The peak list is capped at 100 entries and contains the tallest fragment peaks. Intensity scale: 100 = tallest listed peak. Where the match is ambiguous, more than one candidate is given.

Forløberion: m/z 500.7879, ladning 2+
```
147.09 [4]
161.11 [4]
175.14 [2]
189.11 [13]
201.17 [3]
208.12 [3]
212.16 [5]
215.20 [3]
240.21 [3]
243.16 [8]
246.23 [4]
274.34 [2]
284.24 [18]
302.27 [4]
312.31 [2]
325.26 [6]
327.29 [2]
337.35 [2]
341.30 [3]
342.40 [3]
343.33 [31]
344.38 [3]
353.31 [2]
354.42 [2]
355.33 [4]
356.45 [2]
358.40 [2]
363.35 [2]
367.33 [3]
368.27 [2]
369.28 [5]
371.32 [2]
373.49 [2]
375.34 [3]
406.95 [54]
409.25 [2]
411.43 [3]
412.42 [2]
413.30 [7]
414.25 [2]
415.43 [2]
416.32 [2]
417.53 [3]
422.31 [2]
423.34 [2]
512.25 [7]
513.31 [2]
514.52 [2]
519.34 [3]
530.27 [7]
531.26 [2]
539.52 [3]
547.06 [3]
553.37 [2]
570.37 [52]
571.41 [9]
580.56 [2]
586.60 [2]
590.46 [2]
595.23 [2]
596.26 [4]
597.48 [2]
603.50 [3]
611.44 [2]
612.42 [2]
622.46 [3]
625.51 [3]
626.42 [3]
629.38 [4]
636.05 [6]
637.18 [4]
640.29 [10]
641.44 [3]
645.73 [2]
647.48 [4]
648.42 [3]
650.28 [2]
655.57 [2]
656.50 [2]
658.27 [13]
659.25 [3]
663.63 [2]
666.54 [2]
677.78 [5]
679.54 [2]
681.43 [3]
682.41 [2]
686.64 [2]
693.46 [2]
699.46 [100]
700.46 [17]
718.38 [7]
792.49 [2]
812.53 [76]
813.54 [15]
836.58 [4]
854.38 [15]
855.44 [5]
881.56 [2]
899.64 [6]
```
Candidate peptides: {"TSIEVQPVK": "99%"}
Chemical formula: C44H77N11O15; Calculated mass: 999.5601 Da; Precursor mass error: +1.2 ppm; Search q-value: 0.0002; Protein match: Phosphoribosylaminoimidazole-succinocarboxamide synthase (purC, A0A1Z3N5R8); Residues the ladder does not order: none
Labelled peaks:
y6	699.46
y7	812.53
y7++	406.95
y5	570.37
y3	343.33
b3-H2O	284.24
y6 iso1	700.46
b8	854.38
y7 iso1	813.54
b6	658.27
b2	189.11
b6-H2O	640.29
y5 iso1	571.41
b4-H2O	413.30
b5	530.27
b5-H2O	512.25
y3-H2O	325.26
y8	899.64
b8 iso1	855.44
a2	161.11
y2	246.23
b3	302.27
y1	147.09
y6-H2O	681.43
b6-H2O iso1	641.44
b6 iso1	659.25
y8-H2O	881.56
b5 iso1	531.26
y5-NH3	553.37
b4-H2O iso1	414.25
b5-H2O iso1	513.31

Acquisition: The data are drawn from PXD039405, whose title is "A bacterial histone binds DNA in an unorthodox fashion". The sample: organism: Bdellovibrio bacteriovorus; material: cells; extract: sucrose gradient top fraction (soluble cytosolic proteins); method: LTQ Orbitrap Velos, CID, 120 min stepped gradient. The enzyme used for digestion was trypsin. Which fragmentation method? CID. The fragment scans are low resolution (about ±0.5 m/z).